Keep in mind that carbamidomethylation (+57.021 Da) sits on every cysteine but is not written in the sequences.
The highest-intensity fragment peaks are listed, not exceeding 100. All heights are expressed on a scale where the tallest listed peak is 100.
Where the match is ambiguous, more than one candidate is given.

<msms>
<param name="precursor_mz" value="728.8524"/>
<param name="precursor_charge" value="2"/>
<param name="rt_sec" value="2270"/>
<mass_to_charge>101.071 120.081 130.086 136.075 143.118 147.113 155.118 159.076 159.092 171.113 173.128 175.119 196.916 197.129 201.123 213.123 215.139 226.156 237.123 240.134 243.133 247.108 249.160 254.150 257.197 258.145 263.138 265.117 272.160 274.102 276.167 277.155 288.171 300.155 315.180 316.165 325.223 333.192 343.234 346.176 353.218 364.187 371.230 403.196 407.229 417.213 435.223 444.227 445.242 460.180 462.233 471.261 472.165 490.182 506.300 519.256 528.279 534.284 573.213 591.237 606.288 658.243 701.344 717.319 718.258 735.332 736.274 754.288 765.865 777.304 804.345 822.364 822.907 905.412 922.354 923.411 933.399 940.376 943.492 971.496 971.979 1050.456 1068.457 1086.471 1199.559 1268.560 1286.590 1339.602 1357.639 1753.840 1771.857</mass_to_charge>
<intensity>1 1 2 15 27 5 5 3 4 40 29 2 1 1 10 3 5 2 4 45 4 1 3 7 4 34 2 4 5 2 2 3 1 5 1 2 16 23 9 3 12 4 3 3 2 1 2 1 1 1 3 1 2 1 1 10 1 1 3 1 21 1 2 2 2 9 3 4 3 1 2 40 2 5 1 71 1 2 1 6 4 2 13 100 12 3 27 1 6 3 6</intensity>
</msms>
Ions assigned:
y9	1086.471
y8	923.411
b3-H2O	240.134
b2	171.113
y7	822.364
b3	258.145
SI-CO internal	173.128
y11	1286.590
a2	143.118
y2	333.192
y5	606.288
Imm-Y	136.075
y9-H2O	1068.457
b4-H2O	353.218
y10	1199.559
SI internal	201.123
y4	519.256
y6	735.332
a4	343.234
ASI-H2O internal	254.150
y12	1357.639
y1	147.113
ASI internal	272.160
YT internal	265.117
YT-CO internal	237.123
Imm-W	159.092
SIY internal	364.187
AS internal	159.076
y3	462.233
SIY-H2O internal	346.176
IY internal	277.155
IY-CO internal	249.160
b4	371.230
y6-H2O	717.319
ASIY internal	435.223
y1-NH3	130.086
y2-NH3	316.165
y7-H2O	804.345
ESG internal	274.102
y3-H2O	444.227
y2-H2O	315.180
YT-H2O internal	247.108
SGEW internal	460.180
Match: VASIYTSESGEWK [almost certain]
Monoisotopic mass: 1455.6882 Da; Mass error: +1.4 ppm; Explained intensity: 83%; From protein: Protein kinase domain-containing protein (SMACR_07848, A0A8S8ZTK9); Species: Sordaria macrospora; Order not fixed by the main ion series: none

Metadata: In terms of species, the sample is from Sordaria macrospora. Recorded for this sample: strain: R19027 (wild type); genotype: wild type; genome: PRJNA391581; material: mycelium; time: 7 days; medium: BMM liquid medium; method: trypsin digestion, pH 8. Protease used: trypsin.